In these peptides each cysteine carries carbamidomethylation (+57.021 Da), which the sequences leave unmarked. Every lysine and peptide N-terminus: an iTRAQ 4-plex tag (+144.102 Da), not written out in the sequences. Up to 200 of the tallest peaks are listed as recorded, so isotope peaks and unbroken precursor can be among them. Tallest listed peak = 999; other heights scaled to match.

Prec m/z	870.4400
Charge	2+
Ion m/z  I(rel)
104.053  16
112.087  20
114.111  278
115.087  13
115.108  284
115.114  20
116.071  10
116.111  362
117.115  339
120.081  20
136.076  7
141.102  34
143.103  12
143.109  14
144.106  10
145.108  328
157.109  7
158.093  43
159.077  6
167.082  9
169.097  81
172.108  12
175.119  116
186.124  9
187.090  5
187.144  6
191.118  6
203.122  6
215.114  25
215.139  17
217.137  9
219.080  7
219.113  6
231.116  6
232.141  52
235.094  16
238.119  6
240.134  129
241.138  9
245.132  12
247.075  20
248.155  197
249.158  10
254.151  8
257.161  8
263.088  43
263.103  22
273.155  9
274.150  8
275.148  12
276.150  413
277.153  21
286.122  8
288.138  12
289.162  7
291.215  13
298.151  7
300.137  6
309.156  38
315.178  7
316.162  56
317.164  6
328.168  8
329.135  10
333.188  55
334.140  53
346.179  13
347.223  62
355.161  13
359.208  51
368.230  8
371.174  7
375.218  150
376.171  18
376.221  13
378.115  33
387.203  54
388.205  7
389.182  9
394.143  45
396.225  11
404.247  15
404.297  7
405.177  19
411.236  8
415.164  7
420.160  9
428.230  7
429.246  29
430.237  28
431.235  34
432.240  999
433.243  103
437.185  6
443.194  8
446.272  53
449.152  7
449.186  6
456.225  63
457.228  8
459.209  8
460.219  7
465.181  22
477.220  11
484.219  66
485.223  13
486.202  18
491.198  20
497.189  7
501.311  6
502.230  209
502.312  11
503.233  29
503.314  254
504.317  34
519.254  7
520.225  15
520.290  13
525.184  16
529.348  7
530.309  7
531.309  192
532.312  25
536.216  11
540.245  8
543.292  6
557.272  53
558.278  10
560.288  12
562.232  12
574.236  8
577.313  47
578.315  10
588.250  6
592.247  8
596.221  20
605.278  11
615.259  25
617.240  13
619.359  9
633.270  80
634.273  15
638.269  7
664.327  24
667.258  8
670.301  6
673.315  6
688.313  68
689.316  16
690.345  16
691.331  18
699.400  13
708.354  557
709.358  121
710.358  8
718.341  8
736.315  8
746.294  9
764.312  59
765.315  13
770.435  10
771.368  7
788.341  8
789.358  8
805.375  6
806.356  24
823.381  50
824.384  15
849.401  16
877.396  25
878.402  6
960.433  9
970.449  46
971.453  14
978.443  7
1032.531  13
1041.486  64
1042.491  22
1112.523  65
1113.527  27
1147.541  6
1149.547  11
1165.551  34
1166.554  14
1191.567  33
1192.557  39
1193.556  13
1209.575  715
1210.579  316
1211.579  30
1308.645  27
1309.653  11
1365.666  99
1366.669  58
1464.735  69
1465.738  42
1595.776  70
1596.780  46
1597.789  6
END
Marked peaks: y(1) +R at 175.119 | y(2) +G at 232.141 | y(3) +T at 333.188 | y(4) +L at 446.272 | y(5) +M at 577.313 | y(6) +M at 708.354 | y(7) +D at 823.381 | y(8) +F at 970.449 | y(9) +A at 1041.486 | y(10) +A at 1112.523 | y(11) +P at 1209.575 | y(12) +V at 1308.645 | y(13) +G at 1365.666 | y(14) +V at 1464.735 | b(1) +M at 276.150 | b(2) +V at 375.218 | b(3) +G at 432.240 | b(4) +V at 531.309 | b(6) +PA at 699.400 | b(7) +A at 770.435 | b(9) +FD at 1032.531 | y(1)-H2O at 157.109 | y(1)-NH3 at 158.093 | y(2)-NH3 at 215.114 | y(3)-H2O at 315.178 | y(3)-NH3 at 316.162 | y(4)-NH3 at 429.246 | y(5)-NH3 at 560.288 | y(6)-H2O at 690.345 | y(6)-NH3 at 691.331 | y(7)-H2O at 805.375 | y(7)-NH3 at 806.356 | y(8)-NH3++ at 477.220 | y(11)-H2O at 1191.567 | y(11)-NH3 at 1192.557 | a(1) at 248.155 | a(2) at 347.223 | a(3) at 404.247 | a(4) at 503.314 | internal PA-CO at 141.102 | internal TG at 159.077 | internal PA at 169.097 | internal LT-CO at 187.144 | internal AF-CO at 191.118 | internal LT at 215.139 | internal ML-CO at 217.137 | internal DM-CO at 219.080 | internal AF at 219.113 | internal MM-CO at 235.094 | internal PAA at 240.134 | internal ML at 245.132 | internal DM at 247.075 | internal GVP at 254.151 | internal MM at 263.088 | internal FD at 263.103 | internal MLT-H2O at 328.168 | internal AFD at 334.140 | internal MLT at 346.179 | internal MML at 376.171 | internal DMM at 378.115 | internal PAAF at 387.203 | internal FDM at 394.143 | internal AAFD at 405.177 | internal AFDM at 465.181 | internal DMML at 491.198 | internal PAAFD at 502.230 | internal FDMM at 525.184 | internal PAAFDM at 633.270 | immonium M at 104.053 | immonium R-NH3 at 112.087 | immonium F at 120.081 | intact tag at 145.108 | reporter at 114.111 | reporter at 115.108 | reporter at 115.114 | reporter at 116.111 | reporter at 117.115 | internal PAA M+1 at 241.138 | a(1) M+1 at 249.158 | b(1) M+1 at 277.153 | y(3)-NH3 M+1 at 317.164 | b(2) M+1 at 376.221 | internal PAAF M+1 at 388.205 | b(3) M+1 at 433.243 | internal PAAFD M+1 at 503.233 | a(4) M+1 at 504.317 | b(4) M+1 at 532.312 | y(5) M+1 at 578.315 | internal PAAFDM M+1 at 634.273 | y(6) M+1 at 709.358 | y(6) M+2 at 710.358 | y(7) M+1 at 824.384 | y(8) M+1 at 971.453 | y(9) M+1 at 1042.491 | y(10) M+1 at 1113.527 | y(11)-NH3 M+1 at 1193.556 | y(11) M+1 at 1210.579 | y(11) M+2 at 1211.579 | y(12) M+1 at 1309.653 | y(13) M+1 at 1366.669 | y(14) M+1 at 1465.738
Proposed peptide: MVGVPAAFDMMLTGR
Match confidence: high
Modified residues: only the fixed ones; Elemental formula: C73[13C]3H126N19[15N]O20S3; Intensity explained: 85%; Backbone bonds with an ion: 14 of 14; Protein: Trifunctional enzyme subunit alpha, mitochondrial (Hadha, Q8BMS1); Residues: 191-205; Protein's organism: Mus musculus

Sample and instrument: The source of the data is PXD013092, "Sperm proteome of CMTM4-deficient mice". The origin of the sample is Mus musculus. Sample conditions: material: sperm; itraq mix: Cmtm4 knockout and wild type. Enzyme used for proteolysis: trypsin. What were the spectra measured on? Q Exactive.